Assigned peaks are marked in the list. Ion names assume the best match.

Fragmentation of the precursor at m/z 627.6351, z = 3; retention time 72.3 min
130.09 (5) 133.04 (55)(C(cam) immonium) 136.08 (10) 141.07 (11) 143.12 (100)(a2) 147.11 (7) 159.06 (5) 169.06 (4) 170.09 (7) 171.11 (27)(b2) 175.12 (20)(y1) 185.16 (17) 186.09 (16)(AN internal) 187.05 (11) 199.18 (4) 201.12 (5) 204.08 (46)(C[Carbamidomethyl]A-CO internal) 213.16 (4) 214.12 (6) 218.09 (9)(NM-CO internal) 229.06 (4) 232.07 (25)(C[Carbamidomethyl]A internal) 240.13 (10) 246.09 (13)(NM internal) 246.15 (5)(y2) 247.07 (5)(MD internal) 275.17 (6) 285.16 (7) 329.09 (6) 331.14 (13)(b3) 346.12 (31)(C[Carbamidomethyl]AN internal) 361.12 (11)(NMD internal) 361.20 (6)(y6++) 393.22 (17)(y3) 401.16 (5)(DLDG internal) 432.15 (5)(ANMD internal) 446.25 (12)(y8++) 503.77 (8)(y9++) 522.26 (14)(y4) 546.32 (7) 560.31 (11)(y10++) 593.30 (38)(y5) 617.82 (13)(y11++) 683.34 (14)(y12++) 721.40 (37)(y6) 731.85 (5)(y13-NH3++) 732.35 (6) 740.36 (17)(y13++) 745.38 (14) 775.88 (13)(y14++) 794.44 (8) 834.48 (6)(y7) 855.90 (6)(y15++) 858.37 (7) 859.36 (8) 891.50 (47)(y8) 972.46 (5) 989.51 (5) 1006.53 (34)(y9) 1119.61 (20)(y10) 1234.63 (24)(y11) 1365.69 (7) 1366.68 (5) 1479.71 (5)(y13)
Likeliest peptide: AVC[Carbamidomethyl]ANMDLDGIKAEFAR (99%)
Modifications: carbamidomethylation on C3
Chemical formula: C79H129N23O26S2
Calculated mass: 1879.8921 Da
Share of listed intensity explained: 79%
Bond coverage: 15 of 16
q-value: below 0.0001
Source protein: Putative Ferredoxin-NADP(+) reductase (NITMOv2_2087, A0A0K2GCC5)
Residues: 194-210
Order taken from the database: A1-V2

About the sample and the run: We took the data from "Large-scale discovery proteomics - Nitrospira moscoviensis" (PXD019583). Sample source (organism): Nitrospira moscoviensis. Proteolysis was carried out with trypsin. For these measurements the instrument was Q Exactive.